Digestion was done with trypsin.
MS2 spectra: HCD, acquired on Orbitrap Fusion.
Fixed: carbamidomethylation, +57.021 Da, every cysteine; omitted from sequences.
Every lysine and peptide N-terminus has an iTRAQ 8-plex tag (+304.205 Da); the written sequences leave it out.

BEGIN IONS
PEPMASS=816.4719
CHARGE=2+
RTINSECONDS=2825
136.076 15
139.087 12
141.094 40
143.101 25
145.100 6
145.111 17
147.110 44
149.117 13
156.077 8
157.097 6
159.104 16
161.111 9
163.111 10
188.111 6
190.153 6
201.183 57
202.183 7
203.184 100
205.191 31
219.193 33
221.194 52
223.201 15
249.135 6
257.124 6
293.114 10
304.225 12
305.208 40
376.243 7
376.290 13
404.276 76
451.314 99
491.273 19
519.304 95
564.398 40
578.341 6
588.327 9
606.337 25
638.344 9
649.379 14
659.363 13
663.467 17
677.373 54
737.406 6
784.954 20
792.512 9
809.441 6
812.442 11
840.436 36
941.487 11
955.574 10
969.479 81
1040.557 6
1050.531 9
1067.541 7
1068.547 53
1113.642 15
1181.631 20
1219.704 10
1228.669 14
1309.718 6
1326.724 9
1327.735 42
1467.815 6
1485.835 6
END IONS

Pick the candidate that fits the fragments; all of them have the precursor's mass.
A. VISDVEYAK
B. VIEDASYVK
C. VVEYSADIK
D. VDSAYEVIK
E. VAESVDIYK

D, which is VDSAYEVIK.

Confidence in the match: high
Fragment matches: 451.314 y1, 564.398 y2, 663.467 y3, 792.512 y4, 955.574 y5, 1113.642 y7, 1228.669 y8, 404.276 b1, 519.304 b2, 606.337 b3, 677.373 b4, 840.436 b5, 969.479 b6, 1068.547 b7, 1181.631 b8, 588.327 b3-H2O, 659.363 b4-H2O, 1050.531 b7-H2O, 578.341 a3, 649.379 a4, 812.442 a5, 941.487 a6, 1040.557 a7, 293.114 int. YE, 136.076 Y immonium